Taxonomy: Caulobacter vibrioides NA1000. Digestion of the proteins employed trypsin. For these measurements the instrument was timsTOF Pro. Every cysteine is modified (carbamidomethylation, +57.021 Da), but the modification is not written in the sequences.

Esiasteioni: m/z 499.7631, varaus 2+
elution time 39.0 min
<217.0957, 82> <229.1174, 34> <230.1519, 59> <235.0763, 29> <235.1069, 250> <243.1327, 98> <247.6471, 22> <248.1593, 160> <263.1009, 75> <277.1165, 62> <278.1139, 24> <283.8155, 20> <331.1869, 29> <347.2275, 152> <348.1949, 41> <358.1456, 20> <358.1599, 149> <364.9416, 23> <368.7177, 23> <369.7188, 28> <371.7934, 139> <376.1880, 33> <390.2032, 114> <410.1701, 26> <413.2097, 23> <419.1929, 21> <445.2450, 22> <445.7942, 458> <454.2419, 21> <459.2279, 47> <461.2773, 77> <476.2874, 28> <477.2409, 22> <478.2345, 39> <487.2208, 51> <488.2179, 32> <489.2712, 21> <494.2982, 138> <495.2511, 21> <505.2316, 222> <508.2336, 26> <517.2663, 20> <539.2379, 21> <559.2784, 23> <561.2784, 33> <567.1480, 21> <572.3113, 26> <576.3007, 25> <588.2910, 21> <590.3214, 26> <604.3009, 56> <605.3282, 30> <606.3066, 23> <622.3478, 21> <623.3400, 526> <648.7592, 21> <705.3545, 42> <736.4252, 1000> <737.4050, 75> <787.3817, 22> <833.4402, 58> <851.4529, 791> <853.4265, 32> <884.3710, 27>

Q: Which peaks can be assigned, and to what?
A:
y2 +TK 248.16
y3 +V 347.23
y4 +F 494.30
y5 +E 623.34
y6 +L 736.43
y6++ 368.72
y7 +D 851.45
b2 +FD 263.10
b3 +L 376.19
b4 +E 505.23
y2-H2O 230.15
y4-H2O 476.29
y5-H2O 605.33
y5-NH3 606.31
y7-H2O 833.44
b4-H2O 487.22
a2 235.11
a3 348.19
internal DL 229.12
internal LE 243.13
internal EF 277.12
internal DLE 358.16
internal LEF 390.20
internal LEFV 489.27

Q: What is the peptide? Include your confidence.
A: FDLEFVTK
Estimated confidence: near certain

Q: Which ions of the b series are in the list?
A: b2, b3 and b4.

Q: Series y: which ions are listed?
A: y2, y3, y4, y5, y6 and y7.

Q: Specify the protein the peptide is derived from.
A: DUF885 domain-containing protein (CCNA_03382, A0A0H3CCY9), residues 209 to 216.